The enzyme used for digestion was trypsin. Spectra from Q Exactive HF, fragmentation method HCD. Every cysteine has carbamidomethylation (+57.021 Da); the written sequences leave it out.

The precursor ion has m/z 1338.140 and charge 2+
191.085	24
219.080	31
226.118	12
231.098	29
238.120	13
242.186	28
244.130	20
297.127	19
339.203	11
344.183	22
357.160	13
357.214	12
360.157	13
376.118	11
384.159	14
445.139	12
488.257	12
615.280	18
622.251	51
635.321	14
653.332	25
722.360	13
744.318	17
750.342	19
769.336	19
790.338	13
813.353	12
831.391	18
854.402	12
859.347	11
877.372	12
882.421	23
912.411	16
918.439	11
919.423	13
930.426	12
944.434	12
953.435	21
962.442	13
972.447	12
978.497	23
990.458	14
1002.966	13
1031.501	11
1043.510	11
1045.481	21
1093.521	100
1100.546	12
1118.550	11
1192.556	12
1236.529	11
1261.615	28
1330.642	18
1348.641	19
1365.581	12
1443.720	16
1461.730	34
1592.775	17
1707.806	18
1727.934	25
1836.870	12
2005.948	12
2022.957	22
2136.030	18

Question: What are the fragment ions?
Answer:
mz,ion
297.127,y2 +MF
384.159,y3 +S
653.332,y6 +LGV
231.098,b2 +TE
344.183,b3 +L
978.497,b8
1093.521,b9 +D
1261.615,b11 +PA
1348.641,b12 +S
1461.730,b13 +I
1592.775,b14 +M
1707.806,b15 +D
854.402,b15++
962.442,b17++ +ES
2022.957,b18 +V
2136.030,b19 +L
635.321,y6-H2O
1330.642,b12-H2O
1443.720,b13-H2O
722.360,b13-H2O++
953.435,b17-H2O++
1002.966,b18-H2O++
191.085,int SM-CO
219.080,int SM
226.118,int GVS-H2O
242.186,int LK
244.130,int GVS
357.214,int SVLG
360.157,int PDF
376.118,int MDE
615.280,int PASIMD
622.251,int PDFFD

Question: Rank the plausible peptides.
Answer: TELKPDFFDPASIMDESVLGVSMF - 99%

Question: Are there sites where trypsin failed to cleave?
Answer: Zero.

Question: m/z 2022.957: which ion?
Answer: Peak at m/z 2022.957, assigned b18: the first 18 residues (TELKPDFFDPASIMDESV), charge 1+.

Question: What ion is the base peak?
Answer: The ion b9 accounts for m/z 1093.521: the first 9 residues (TELKPDFFD), charge 1+.